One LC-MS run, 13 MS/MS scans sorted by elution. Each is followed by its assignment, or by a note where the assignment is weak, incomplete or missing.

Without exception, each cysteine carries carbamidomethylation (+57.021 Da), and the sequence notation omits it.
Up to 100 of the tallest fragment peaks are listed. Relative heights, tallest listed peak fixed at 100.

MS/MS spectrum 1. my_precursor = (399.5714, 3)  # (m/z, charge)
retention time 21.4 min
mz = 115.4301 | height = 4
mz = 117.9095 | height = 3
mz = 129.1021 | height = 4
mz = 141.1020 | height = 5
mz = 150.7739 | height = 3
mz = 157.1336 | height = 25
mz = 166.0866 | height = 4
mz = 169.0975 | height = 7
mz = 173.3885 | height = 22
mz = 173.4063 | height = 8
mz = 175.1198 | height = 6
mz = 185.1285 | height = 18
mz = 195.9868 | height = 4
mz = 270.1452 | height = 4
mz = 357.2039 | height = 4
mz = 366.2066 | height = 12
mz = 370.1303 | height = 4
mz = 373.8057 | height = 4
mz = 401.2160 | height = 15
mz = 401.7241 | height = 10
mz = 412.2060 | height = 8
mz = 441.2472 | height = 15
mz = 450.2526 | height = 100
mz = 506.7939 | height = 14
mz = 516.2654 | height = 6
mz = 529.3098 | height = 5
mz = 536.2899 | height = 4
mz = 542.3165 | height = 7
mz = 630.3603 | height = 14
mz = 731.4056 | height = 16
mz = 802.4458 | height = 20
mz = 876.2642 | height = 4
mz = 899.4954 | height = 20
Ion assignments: [(175.12, "y1 +R"), (401.22, "y3 +PE"), (529.31, "y4 +K"), (630.36, "y5 +T"), (731.41, "y6 +T"), (366.21, "y6^2"), (802.45, "y7 +A"), (401.72, "y7^2"), (899.50, "y8 +P"), (450.25, "y8^2"), (506.79, "y9^2 +L"), (542.32, "y10^2 +A"), (185.13, "b2 +IA"), (357.20, "y6-H2O^2"), (441.25, "y8-H2O^2"), (157.13, "a2"), (141.10, "internal PA-CO"), (169.10, "internal PA"), (270.15, "internal PAT")]
Proposed sequence: IALPATTKPER (99%)
Bond coverage: 9 of 10
Cleavage: one end was not made by the enzyme

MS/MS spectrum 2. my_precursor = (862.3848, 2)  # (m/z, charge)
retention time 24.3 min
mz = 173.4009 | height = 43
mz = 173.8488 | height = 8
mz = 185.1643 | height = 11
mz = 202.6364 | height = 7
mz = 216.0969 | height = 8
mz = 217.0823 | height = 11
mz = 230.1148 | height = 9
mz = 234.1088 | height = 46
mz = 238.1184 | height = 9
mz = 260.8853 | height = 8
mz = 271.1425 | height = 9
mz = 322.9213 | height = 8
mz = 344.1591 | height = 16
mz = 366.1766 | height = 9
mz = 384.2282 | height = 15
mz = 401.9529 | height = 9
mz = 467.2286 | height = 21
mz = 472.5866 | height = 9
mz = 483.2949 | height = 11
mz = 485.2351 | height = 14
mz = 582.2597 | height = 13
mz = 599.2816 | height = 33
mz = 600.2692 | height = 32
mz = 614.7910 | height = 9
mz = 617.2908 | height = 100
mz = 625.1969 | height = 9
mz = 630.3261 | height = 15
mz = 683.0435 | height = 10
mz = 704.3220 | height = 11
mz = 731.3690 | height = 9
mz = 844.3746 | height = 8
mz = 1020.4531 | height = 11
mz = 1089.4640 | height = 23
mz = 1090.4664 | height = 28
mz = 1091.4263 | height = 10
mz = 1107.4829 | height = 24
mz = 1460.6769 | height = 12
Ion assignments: [(234.11, "y2 +TN"), (617.29, "y7"), (704.32, "y8 +S"), (384.23, "b4"), (483.29, "b5 +V"), (630.33, "b6 +M(ox)"), (731.37, "b7 +T"), (1020.45, "b9 +CE"), (1107.48, "b10 +S"), (216.10, "y2-H2O"), (217.08, "y2-NH3"), (344.16, "y4-H2O"), (599.28, "y7-H2O"), (600.27, "y7-NH3"), (1089.46, "b10-H2O"), (1090.47, "b10-NH3"), (185.16, "a2"), (230.11, "internal TGA"), (271.14, "internal VNG"), (485.24, "internal PGTGAT")]
Proposed sequence: LVNGVM(ox)TCESPGTGATN (90%)
Bond coverage: 7 of 16
Protein match: Periplasmic oligopeptide-binding protein (oppA, A0A0D8FXN5)
Cleavage: one end was not made by the enzyme

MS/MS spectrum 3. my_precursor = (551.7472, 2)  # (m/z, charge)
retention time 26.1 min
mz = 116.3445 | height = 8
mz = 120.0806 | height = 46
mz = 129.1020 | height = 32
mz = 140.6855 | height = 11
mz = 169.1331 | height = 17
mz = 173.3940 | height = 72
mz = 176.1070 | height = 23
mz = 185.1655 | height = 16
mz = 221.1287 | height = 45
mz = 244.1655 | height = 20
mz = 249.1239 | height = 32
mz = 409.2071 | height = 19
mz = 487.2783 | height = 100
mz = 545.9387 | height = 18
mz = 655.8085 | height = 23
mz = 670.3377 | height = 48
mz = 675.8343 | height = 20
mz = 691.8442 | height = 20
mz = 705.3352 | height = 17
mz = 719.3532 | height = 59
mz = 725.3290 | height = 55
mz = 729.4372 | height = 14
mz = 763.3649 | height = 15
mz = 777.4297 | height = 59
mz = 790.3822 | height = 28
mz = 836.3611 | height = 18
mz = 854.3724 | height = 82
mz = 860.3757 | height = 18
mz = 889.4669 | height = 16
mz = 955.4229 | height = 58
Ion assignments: [(409.21, "y3 +FDK"), (725.33, "y6 +GMQ"), (854.37, "y7 +E"), (955.42, "y8 +T"), (249.12, "b2 +FT"), (129.10, "y1-H2O"), (836.36, "y7-H2O"), (221.13, "a2"), (120.08, "imm(F)")]
Proposed sequence: FTEGMQFDK (99%)
Bond coverage: 4 of 8
Protein match: Chaperonin GroEL (groEL2, A0A0D8FX83)
Cleavage: one end was not made by the enzyme

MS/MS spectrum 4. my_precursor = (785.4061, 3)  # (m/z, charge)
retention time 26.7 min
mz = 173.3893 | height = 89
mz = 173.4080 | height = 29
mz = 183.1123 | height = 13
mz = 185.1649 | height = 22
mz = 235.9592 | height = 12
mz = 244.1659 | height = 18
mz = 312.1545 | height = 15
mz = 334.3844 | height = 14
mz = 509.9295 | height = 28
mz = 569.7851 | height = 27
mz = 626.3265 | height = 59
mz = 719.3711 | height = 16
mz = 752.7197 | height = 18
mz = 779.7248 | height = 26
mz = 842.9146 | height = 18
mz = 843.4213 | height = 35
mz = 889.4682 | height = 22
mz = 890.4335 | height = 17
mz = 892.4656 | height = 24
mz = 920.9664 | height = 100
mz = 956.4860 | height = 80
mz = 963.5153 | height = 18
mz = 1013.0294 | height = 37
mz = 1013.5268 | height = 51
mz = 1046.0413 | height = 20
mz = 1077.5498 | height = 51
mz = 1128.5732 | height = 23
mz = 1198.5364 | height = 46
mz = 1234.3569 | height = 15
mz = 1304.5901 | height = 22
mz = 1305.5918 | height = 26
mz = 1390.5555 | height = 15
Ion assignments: [(842.91, "y14^2"), (920.97, "y16^2 +GV"), (956.49, "y17^2 +A"), (1013.03, "y18^2 +L"), (1077.55, "y19^2 +E"), (183.11, "b2-H2O"), (312.15, "b3-H2O"), (779.72, "prec-NH3^3"), (843.42, "y14^2 13C"), (1013.53, "y18^2 13C")]
Proposed sequence: VTELAGVTIDRHQ(deam)VNM(ox)SEPIK (40%); alternatively VTELAGVTIDRHQVN(deam)M(ox)SEPIK (25%); alternatively VTELAGVTIDRH(ox)Q(deam)VNMSEPIK (15%)
Positional isomers that this scan does not fully resolve.

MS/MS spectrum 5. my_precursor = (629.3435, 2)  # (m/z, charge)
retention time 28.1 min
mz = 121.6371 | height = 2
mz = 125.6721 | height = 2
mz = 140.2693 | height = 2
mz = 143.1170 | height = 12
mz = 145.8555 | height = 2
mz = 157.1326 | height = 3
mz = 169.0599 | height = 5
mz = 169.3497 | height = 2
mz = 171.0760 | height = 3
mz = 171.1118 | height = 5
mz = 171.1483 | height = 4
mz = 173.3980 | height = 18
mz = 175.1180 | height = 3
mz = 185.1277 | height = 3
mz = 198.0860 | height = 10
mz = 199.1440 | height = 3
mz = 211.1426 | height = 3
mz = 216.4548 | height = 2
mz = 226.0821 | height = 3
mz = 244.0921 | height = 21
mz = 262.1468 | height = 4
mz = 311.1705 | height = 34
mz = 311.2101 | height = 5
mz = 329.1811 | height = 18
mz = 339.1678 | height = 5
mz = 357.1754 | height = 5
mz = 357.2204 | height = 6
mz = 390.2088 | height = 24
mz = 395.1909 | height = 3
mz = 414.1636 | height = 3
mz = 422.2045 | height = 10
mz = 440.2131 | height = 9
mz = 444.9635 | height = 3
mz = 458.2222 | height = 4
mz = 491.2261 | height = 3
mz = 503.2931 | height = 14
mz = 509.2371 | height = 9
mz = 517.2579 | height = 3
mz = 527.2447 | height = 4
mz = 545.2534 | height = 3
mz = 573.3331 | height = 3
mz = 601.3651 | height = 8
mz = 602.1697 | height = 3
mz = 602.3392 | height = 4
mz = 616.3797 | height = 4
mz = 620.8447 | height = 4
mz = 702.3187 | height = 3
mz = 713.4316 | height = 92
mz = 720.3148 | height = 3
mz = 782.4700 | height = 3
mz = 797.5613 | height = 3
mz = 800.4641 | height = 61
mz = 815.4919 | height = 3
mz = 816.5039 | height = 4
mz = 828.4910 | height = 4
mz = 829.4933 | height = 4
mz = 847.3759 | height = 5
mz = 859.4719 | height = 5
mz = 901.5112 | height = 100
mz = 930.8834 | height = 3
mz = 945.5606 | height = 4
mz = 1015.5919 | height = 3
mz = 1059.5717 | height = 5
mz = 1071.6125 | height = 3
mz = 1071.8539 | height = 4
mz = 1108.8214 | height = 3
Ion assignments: [(175.12, "y1 +R"), (262.15, "y2 +S"), (390.21, "y4 +GA"), (503.29, "y5 +I"), (616.38, "y6 +I"), (713.43, "y7 +P"), (357.22, "y7^2"), (800.46, "y8 +S"), (901.51, "y9 +T"), (1071.61, "y11 +GI"), (244.09, "b3 +Q(deam)GG"), (357.18, "b4 +I"), (458.22, "b5 +T"), (545.25, "b6 +S"), (169.06, "b2-H2O"), (226.08, "b3-H2O"), (339.17, "b4-H2O"), (440.21, "b5-H2O"), (527.24, "b6-H2O"), (329.18, "a4"), (517.26, "a6"), (143.12, "internal GI-CO"), (171.11, "internal GI"), (211.14, "internal PI")]
Proposed sequence: Q(deam)GGITSPIIGASR (99%)
Bond coverage: 10 of 12
Protein match: L-glyceraldehyde 3-phosphate reductase (gpr3, A0A0D8FSN1)

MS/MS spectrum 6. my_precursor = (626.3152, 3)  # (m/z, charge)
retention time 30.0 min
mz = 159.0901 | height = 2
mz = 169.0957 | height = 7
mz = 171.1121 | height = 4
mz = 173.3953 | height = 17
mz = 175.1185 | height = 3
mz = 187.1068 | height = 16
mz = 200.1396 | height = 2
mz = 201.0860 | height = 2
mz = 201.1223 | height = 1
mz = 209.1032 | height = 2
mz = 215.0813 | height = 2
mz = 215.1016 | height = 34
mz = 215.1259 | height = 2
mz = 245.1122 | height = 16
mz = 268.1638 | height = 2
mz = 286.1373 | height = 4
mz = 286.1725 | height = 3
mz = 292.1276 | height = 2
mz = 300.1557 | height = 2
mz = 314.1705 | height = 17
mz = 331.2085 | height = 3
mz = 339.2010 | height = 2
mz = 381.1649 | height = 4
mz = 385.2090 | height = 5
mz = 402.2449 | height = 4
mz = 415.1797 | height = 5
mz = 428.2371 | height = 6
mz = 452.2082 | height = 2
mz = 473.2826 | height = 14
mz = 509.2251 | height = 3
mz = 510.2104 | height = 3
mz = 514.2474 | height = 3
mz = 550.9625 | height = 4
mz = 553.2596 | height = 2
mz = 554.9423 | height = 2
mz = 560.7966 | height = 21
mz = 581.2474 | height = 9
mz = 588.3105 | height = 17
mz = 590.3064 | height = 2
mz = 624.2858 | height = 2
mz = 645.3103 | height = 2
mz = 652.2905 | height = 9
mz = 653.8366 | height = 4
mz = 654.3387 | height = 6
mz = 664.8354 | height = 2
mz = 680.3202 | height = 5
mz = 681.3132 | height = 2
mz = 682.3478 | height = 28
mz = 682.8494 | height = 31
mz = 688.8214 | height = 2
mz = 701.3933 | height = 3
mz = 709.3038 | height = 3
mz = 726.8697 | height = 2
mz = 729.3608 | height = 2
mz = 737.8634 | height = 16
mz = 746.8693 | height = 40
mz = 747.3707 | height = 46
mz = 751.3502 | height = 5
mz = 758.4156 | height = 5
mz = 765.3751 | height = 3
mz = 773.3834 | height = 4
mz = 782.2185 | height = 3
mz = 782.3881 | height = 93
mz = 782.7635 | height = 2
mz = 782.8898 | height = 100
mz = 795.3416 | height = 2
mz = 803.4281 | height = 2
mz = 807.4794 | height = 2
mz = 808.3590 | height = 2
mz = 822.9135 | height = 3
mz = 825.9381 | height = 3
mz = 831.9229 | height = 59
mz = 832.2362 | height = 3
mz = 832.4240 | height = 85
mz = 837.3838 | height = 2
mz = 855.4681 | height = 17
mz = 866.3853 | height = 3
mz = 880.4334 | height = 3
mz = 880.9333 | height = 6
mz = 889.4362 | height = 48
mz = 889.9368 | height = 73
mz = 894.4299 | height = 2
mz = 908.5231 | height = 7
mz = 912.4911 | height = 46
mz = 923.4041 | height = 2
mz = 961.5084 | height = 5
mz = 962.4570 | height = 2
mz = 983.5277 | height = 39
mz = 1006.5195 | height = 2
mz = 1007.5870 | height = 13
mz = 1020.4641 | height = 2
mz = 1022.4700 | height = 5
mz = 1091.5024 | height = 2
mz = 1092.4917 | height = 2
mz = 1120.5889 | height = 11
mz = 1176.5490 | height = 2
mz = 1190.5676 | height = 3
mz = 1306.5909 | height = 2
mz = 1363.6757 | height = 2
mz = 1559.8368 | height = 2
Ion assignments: [(175.12, "y1 +R"), (331.21, "y3 +GV"), (402.24, "y4 +A"), (473.28, "y5 +A"), (588.31, "y6 +D"), (701.39, "y7 +I"), (758.42, "y8 +G"), (855.47, "y9 +P"), (428.24, "y9^2"), (912.49, "y10 +G"), (983.53, "y11 +A"), (1120.59, "y12 +H"), (560.80, "y12^2"), (653.84, "y13^2 +W"), (1363.68, "y14 +G"), (682.35, "y14^2"), (746.87, "y15^2 +E"), (782.39, "y16^2 +A"), (831.92, "y17^2 +V"), (889.44, "y18^2 +D"), (215.10, "b2 +VD"), (314.17, "b3 +V"), (385.21, "b4 +A"), (514.25, "b5 +E"), (1022.47, "b10"), (1176.55, "b12 +PG"), (645.31, "b13^2 +I"), (737.86, "y15-H2O^2"), (773.38, "y16-H2O^2"), (822.91, "y17-H2O^2"), (880.43, "y18-H2O^2"), (553.26, "b6-H2O"), (187.11, "a2"), (286.17, "a3"), (171.11, "internal VA"), (201.09, "internal AE"), (209.10, "internal HA"), (268.16, "internal PGI"), (286.14, "internal DVA"), (300.16, "internal VAE"), (381.16, "internal GWH"), (415.18, "internal DVAE"), (510.21, "internal EGWH"), (159.09, "imm(W)"), (654.34, "y13^2 13C"), (682.85, "y14^2 13C"), (747.37, "y15^2 13C"), (782.89, "y16^2 13C"), (832.42, "y17^2 13C"), (880.93, "y18-H2O^2 13C"), (889.94, "y18^2 13C")]
Proposed sequence: VDVAEGWHAGPGIDAAGVR (99%)
Bond coverage: 17 of 18
Protein match: Putative short-chain type dehydrogenase/reductase (FEAC_14920, A0A0D8FTW6)
Cleavage: one end was not made by the enzyme

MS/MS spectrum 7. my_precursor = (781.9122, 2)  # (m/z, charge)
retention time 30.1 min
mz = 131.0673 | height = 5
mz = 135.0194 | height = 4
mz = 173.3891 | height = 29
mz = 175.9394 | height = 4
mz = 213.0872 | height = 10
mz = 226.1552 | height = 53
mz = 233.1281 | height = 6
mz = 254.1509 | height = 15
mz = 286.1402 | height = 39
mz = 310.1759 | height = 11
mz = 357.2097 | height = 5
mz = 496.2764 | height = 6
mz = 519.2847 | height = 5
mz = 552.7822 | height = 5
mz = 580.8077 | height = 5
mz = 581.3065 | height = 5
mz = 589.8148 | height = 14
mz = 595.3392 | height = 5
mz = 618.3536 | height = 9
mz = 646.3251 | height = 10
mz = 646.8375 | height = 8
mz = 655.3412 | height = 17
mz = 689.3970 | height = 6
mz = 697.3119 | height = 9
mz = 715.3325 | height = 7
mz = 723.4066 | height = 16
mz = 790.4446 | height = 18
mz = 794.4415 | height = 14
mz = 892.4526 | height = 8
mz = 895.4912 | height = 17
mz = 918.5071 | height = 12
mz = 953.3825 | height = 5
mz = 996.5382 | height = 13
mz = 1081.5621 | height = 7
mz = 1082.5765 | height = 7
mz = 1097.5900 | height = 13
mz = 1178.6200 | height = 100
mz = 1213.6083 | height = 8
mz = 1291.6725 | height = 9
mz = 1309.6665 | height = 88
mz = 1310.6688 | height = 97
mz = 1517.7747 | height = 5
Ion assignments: [(519.28, "y5"), (618.35, "y6 +V"), (689.40, "y7 +A"), (790.44, "y8 +T"), (918.51, "y9 +Q"), (1081.56, "y10 +Y"), (1178.62, "y11 +P"), (589.81, "y11^2"), (286.14, "b3 +GDI"), (580.81, "y11-H2O^2"), (581.31, "y11-NH3^2")]
Proposed sequence: GDIVPYQTAVTATAR (99%)
Bond coverage: 8 of 14
Protein match: Small ribosomal subunit protein uS3 (rpsC, A0A0D8FWT4)

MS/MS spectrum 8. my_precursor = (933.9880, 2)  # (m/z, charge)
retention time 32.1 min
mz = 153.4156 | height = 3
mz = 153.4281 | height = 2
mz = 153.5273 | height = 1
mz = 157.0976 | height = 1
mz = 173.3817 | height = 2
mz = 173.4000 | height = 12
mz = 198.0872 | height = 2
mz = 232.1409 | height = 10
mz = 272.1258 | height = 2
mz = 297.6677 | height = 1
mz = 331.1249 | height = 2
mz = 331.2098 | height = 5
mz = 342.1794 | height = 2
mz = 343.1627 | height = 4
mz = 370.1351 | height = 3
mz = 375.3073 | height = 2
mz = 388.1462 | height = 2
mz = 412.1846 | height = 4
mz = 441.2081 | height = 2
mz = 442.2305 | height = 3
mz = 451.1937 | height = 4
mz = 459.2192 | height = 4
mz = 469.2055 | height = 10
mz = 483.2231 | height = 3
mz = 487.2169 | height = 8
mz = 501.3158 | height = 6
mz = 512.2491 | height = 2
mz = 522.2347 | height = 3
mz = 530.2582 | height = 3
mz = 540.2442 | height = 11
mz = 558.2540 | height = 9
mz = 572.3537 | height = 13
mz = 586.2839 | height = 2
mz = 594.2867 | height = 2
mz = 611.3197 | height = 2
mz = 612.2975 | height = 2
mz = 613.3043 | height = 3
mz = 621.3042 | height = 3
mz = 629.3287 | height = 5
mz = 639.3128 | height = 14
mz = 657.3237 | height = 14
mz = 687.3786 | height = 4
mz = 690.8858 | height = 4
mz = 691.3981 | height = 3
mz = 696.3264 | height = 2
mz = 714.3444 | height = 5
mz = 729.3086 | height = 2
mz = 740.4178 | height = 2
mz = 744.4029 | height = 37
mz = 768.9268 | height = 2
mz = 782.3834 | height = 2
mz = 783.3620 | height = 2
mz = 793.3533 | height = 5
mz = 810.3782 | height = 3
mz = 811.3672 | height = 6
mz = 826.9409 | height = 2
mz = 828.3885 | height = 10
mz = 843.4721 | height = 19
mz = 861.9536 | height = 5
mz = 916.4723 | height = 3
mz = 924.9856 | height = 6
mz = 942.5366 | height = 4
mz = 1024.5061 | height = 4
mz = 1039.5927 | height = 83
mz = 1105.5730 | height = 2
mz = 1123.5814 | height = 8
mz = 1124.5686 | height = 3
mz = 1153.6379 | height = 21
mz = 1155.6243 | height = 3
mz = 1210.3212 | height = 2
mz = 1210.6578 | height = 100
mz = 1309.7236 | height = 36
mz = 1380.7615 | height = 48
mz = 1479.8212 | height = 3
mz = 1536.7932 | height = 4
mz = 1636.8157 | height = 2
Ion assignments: [(232.14, "y2 +GR"), (331.21, "y3 +V"), (501.32, "y5 +GL"), (572.35, "y6 +A"), (687.38, "y7 +D"), (744.40, "y8 +G"), (843.47, "y9 +V"), (942.54, "y10 +V"), (1039.59, "y11 +P"), (1153.64, "y12 +N"), (1210.66, "y13 +G"), (1309.72, "y14 +V"), (1380.76, "y15 +A"), (690.89, "y15^2"), (1479.82, "y16 +V"), (740.42, "y16^2"), (768.93, "y17^2 +G"), (861.95, "y19^2 +AN(deam)"), (331.12, "b4"), (388.15, "b5 +G"), (487.22, "b6 +V"), (558.25, "b7 +A"), (657.32, "b8 +V"), (714.34, "b9 +G"), (828.39, "b10 +N"), (1024.51, "b12 +PV"), (1123.58, "b13 +V"), (198.09, "b3-H2O"), (370.14, "b5-H2O"), (469.21, "b6-H2O"), (540.24, "b7-H2O"), (639.31, "b8-H2O"), (696.33, "b9-H2O"), (810.38, "b10-H2O"), (811.37, "b10-NH3"), (1105.57, "b13-H2O"), (459.22, "a6"), (530.26, "a7"), (629.33, "a8"), (924.99, "prec-H2O^2"), (157.10, "internal GV"), (272.13, "internal N(deam)GV"), (342.18, "internal AVGN"), (343.16, "internal AN(deam)GV")]
Proposed sequence: GSAN(deam)GVAVGNPVVGDAGLVGR (99%)
Bond coverage: 16 of 20
Protein match: Cell shape-determining protein MreC (mreC, A0A0D8FXX3)

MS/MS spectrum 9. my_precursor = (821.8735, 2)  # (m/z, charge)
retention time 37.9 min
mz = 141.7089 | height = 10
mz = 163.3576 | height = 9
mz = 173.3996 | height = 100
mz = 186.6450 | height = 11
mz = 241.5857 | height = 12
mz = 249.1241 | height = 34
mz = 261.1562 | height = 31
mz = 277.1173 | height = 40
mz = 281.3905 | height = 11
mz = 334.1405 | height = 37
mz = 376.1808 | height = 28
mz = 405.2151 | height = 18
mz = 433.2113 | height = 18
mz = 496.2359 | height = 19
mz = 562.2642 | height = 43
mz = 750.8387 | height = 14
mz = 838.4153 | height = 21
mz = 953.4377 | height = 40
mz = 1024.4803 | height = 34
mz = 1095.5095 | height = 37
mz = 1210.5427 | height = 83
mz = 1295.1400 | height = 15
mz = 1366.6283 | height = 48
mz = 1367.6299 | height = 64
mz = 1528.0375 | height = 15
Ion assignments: [(261.16, "y2 +NK"), (376.18, "y3 +N(deam)"), (562.26, "y4 +W"), (838.42, "y6 +YL"), (953.44, "y7 +D"), (1024.48, "y8 +A"), (1095.51, "y9 +A"), (1210.54, "y10 +D"), (1366.63, "y12 +GV"), (277.12, "b2 +FE"), (334.14, "b3 +G"), (433.21, "b4 +V"), (249.12, "a2"), (405.22, "a4"), (1367.63, "y12 13C")]
Proposed sequence: FEGVDAADYLWN(deam)NK (95%)
Bond coverage: 10 of 13
Protein match: fructose-bisphosphate aldolase (fda1, A0A0D8FXD3)

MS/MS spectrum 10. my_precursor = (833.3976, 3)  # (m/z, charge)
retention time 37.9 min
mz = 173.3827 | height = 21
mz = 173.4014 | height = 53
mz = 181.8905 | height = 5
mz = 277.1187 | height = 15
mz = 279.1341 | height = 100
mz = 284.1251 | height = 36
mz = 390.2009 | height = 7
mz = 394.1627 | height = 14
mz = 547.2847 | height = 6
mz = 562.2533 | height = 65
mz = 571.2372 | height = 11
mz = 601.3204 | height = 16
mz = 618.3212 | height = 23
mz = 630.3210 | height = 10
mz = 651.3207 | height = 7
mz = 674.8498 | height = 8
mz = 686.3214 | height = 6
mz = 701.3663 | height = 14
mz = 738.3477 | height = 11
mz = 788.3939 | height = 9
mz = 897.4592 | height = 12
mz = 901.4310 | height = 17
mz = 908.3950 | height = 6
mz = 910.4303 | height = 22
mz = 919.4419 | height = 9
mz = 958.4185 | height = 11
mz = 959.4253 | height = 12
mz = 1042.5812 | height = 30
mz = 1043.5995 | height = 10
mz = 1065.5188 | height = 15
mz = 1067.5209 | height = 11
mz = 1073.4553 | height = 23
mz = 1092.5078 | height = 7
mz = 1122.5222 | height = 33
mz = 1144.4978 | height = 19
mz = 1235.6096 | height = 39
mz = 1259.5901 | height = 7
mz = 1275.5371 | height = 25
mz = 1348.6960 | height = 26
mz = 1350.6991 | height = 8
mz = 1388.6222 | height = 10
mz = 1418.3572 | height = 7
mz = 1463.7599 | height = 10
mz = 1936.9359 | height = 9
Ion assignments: [(279.13, "y2 +PY"), (394.16, "y3 +D"), (562.25, "y5 +PA"), (630.32, "b6"), (701.37, "b7 +A"), (788.39, "b8 +S"), (1065.52, "b11 +GGY"), (1122.52, "b12 +G"), (1235.61, "b13 +L"), (1348.70, "b14 +I"), (674.85, "b14^2"), (919.44, "b19^2"), (1936.94, "b20 +V"), (910.43, "b19-H2O^2"), (284.13, "internal PAD")]
Proposed sequence: KAIMDAASGGYGLIDGTDTVPADPY (90%)
Bond coverage: 11 of 24
Protein match: Heme-binding protein A (hbpA, A0A0D8FTQ9)
Cleavage: one end was not made by the enzyme

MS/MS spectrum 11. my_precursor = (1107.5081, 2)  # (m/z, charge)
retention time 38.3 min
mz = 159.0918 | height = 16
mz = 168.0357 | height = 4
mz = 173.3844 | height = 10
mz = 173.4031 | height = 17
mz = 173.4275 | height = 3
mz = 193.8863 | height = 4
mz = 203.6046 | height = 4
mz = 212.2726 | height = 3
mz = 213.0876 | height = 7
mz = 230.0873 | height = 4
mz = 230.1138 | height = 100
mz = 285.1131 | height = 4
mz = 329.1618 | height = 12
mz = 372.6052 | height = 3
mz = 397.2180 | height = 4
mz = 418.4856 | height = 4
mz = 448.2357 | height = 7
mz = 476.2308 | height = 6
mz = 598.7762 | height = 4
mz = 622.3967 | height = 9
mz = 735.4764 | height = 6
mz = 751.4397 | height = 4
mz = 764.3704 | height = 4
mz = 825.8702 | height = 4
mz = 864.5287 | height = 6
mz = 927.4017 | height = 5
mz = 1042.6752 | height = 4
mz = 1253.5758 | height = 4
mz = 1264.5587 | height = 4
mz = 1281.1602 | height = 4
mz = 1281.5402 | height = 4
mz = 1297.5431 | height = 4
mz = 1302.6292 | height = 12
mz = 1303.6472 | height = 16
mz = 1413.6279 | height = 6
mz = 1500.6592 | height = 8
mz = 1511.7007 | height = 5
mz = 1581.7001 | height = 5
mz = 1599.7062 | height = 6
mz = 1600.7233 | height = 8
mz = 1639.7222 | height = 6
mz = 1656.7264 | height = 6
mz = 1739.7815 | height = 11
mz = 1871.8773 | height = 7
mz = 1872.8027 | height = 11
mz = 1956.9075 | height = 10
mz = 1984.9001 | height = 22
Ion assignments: [(230.11, "y2 +PN"), (1639.72, "y16"), (329.16, "b3 +AAW"), (476.23, "b4 +F"), (1413.63, "b12"), (1500.66, "b13 +S"), (1599.71, "b14 +V"), (1656.73, "b15 +G"), (1984.90, "b19"), (213.09, "y2-NH3"), (1581.70, "b14-H2O"), (1739.78, "b16-H2O"), (927.40, "b18-H2O^2"), (448.24, "a4"), (1956.91, "a19"), (159.09, "imm(W)"), (1600.72, "b14 13C")]
Proposed sequence: AAWFVEDNLDDHSVGTGGLPN (90%)
Bond coverage: 8 of 20
Protein match: N(4)-(Beta-N-acetylglucosaminyl)-L-asparaginase (FEAC_28500, A0A0D8FQ55)
Cleavage: one end was not made by the enzyme

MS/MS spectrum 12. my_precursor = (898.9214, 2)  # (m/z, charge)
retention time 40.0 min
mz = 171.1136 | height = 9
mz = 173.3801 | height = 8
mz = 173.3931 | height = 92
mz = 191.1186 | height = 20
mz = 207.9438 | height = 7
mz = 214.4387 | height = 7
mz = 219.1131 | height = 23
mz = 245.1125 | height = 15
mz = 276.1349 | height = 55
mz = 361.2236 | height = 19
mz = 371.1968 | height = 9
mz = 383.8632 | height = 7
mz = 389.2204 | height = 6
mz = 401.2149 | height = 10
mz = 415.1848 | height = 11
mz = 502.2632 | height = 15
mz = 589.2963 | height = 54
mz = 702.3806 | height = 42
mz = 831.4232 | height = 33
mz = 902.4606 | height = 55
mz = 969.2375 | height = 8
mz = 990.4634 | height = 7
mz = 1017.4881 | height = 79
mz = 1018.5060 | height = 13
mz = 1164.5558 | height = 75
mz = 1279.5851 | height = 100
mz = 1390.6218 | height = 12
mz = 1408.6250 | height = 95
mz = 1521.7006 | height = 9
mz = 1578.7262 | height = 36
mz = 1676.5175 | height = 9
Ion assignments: [(245.11, "y2 +PE"), (401.21, "y3 +R"), (502.26, "y4 +T"), (589.30, "y5 +S"), (702.38, "y6 +L"), (831.42, "y7 +E"), (902.46, "y8 +A"), (1017.49, "y9 +D"), (1164.56, "y10 +F"), (1279.59, "y11 +D"), (1408.63, "y12 +E"), (1521.70, "y13 +L"), (1578.73, "y14 +G"), (219.11, "b2 +AF"), (276.13, "b3 +G"), (389.22, "b4 +L"), (1390.62, "y12-H2O"), (191.12, "a2"), (361.22, "a4"), (171.11, "internal GL"), (415.18, "internal GLED")]
Proposed sequence: AFGLEDFDAELSTRPE (99%)
Bond coverage: 13 of 15
Protein match: Threonine--tRNA ligase (thrZ, A0A0D8FXE8)
Cleavage: one end was not made by the enzyme

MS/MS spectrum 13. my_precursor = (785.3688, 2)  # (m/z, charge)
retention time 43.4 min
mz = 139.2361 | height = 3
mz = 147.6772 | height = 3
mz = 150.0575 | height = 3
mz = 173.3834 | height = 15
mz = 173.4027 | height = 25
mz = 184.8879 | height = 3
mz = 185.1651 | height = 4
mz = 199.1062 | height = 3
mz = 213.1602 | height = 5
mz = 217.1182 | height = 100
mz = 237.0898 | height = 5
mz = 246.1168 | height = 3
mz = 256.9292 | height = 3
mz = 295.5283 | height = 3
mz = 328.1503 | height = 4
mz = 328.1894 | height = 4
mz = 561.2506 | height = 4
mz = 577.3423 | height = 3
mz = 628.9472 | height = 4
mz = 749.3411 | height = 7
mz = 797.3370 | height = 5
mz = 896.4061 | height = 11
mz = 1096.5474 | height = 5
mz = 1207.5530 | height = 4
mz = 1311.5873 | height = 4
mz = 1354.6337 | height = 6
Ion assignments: [(217.12, "y2 +PT"), (561.25, "y6"), (213.16, "b2 +VL"), (328.19, "b3 +D"), (749.34, "b6 +YEE"), (896.41, "b7 +F"), (199.11, "y2-H2O"), (328.15, "y3-H2O"), (185.17, "a2")]
Proposed sequence: VLDYEEFLSGAEPT (90%)
Bond coverage: 6 of 13
Protein match: Long-chain-fatty-acid--CoA ligase (FEAC_23600, A0A0D8FRX7)
Cleavage: one end was not made by the enzyme

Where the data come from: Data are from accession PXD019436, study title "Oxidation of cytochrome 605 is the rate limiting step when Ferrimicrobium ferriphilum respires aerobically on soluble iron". The sample was sourced from Ferrimicrobium acidiphilum DSM 19497. Protein cleavage by trypsin. Acquisition: HCD on Orbitrap Fusion.